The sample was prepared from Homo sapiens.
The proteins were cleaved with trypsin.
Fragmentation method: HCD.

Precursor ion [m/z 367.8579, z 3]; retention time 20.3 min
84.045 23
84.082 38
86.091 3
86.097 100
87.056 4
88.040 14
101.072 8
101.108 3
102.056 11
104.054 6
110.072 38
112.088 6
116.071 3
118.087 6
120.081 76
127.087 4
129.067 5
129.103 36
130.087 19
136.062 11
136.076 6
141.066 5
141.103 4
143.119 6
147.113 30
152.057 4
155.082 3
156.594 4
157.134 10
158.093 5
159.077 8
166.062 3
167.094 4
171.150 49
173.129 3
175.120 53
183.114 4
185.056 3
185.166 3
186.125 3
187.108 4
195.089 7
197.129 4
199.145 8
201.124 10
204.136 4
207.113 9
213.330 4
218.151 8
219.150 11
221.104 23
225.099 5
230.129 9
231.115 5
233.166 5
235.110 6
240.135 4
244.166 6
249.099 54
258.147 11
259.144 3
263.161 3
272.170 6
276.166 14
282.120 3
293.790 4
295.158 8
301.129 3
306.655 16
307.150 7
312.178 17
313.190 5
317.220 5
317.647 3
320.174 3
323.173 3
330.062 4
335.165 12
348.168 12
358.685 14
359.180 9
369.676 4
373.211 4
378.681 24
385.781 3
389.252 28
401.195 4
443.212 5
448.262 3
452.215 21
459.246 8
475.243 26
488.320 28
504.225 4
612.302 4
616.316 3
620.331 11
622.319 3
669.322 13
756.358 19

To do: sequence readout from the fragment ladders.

The precursor's neutral mass is 1100.552 Da, given m/z 367.8579 and charge 3+.

Reading the y ions from the C-terminus, with water plus a proton (19.018) as the start:
y1 175.120: +156.102 = R
y2 312.178: +137.058 = H
y3 475.243: +163.065 = Y
y4 612.302: +137.059 = H
y5 669.322: +57.020 = G
y6 756.358: +87.036 = S
Last y ion to MH+: 345.20 = residues left unassigned

Together the steps give (345.20 Da)SGHYHR, with each open stretch written as its mass.

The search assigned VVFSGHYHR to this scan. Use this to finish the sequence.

- VVF: calculated 345.205, observed 345.20
The whole peptide comes to 1100.552 Da, against 1100.552 measured.

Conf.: 99%
Explained peaks:
175.120 → y1
312.178 → y2
156.594 → y2²⁺
475.243 → y3
612.302 → y4
306.655 → y4²⁺
669.322 → y5
335.165 → y5²⁺
756.358 → y6
378.681 → y6²⁺
452.215 → y7²⁺
199.145 → b2
158.093 → y1-NH3
369.676 → y6-H2O²⁺
443.212 → y7-H2O²⁺
171.150 → a2
282.120 → int. SGH
110.072 → immonium H
112.088 → immonium R-NH3
120.081 → immonium F
136.076 → immonium Y